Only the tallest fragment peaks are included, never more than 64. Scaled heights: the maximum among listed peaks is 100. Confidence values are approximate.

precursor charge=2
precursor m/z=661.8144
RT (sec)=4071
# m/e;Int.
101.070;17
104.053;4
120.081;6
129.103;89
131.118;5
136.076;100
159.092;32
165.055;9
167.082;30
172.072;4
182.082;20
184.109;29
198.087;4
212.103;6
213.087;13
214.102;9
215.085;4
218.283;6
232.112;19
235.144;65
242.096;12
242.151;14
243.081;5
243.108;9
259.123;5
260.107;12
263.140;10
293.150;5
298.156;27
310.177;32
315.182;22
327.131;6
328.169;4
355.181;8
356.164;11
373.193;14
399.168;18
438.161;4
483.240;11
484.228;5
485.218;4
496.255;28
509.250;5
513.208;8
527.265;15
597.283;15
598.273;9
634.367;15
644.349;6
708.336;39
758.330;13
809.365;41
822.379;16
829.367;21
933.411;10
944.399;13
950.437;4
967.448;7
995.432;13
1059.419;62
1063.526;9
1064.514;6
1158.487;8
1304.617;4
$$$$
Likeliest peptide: QMLQNPDWKY (99%)
Precursor error: +1.3 ppm
Matched intensity: 58%
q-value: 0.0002
Source protein: Importin-5 (IPO5, O00410)
Location: 365-374
Taxon: Homo sapiens
Observed mass: 1321.614 Da
What each peak is: 136.076 imm Y | 809.365 b7-H2O | 708.336 y5 | 310.177 y2 | 159.092 imm W | 184.109 internal NP-CO | 496.255 y3 | 315.182 internal WK | 182.082 y1 | 232.112 a2 | 399.168 internal PDW | 101.070 a1 | 822.379 y6 | 527.265 internal PDWK | 597.283 b5-H2O | 242.151 internal LQ | 373.193 b3 | 213.087 internal PD | 242.096 b2-H2O | 260.107 b2 | 356.164 b3-NH3 | 483.240 b4-H2O | 933.411 y7-NH3 | 243.108 internal QN | 598.273 b5-NH3 | 1063.526 y8 | 513.208 internal NPDW | 355.181 b3-H2O | 212.103 internal NP | 327.131 internal NPD | 243.081 b2-NH3 | 484.228 b4-NH3 | 293.150 y2-NH3 | 950.437 y7 | 104.053 imm M
Probable second peptide in the scan: YVDDASWM[Oxidation]RY [z=2] - 263.140 b2 | 485.218 y3 | 758.330 y5 | 829.367 y6 | 944.399 y7 | 1059.419 y8 | 1158.487 y9

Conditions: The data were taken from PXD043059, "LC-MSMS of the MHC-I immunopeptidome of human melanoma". The sample derives from Homo sapiens. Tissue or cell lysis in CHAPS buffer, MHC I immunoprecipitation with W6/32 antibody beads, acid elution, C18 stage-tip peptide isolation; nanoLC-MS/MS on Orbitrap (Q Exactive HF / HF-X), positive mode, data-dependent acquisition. Sample details: extract: MHC class I immunoprecipitated peptides. The workflow contained no protease digestion step.